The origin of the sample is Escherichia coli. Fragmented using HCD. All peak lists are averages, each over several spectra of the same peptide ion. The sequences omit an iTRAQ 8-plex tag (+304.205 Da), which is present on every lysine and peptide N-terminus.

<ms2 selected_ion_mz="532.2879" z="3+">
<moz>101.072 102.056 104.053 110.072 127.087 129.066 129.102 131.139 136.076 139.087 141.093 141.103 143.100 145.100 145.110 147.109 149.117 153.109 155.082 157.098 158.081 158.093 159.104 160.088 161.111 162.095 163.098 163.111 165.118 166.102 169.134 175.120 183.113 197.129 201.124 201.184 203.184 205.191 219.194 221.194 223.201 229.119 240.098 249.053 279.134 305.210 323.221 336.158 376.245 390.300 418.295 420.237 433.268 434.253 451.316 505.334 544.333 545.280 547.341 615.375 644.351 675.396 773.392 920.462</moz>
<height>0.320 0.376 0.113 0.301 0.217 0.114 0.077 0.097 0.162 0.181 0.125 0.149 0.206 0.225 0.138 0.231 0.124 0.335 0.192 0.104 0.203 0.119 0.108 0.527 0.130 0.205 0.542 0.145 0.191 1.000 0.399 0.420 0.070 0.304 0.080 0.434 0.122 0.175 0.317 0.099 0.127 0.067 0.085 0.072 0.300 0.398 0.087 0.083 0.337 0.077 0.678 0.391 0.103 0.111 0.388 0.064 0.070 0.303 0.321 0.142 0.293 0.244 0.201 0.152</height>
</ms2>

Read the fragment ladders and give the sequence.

Converting the precursor at m/z 532.2879 (3+) to neutral mass gives 1593.842 Da.

y ladder, read from the C-terminal end, beginning with water plus a proton (19.018):
y1 175.120: +156.102 = R
y 545.280: +370.160 = an unassigned stretch
y 644.351: +99.071 = V
y 773.392: +129.041 = E
y 920.462: +147.070 = F
Difference between MH+ and the last y ion: 674.39 = an unassigned stretch

The b ladder begins at 1.007 (a proton) and is read from the N-terminus:
b1 418.295: +417.288 = L/I with the terminal +304.21
b2 547.341: +129.046 = E
b3 675.396: +128.055 = Q

The steps fix LEQFEV(370.160 Da)R, where a mass stands for residues that they leave open. Read L as L or I.

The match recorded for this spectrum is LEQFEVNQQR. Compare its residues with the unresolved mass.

The gap of 370.160 is NQQ, calculated 370.160.
Calculated mass 1593.842 Da; observed 1593.842 Da.

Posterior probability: 99%
Fragment assignments: immonium Q (101.07), immonium E (102.06), y1-NH3 (158.09), y1 (175.12), intact tag (305.21), a1 (390.30), b1 (418.30), y4 (545.28), b2 (547.34), y5 (644.35), b3 (675.40), y6 (773.39), y7 (920.46)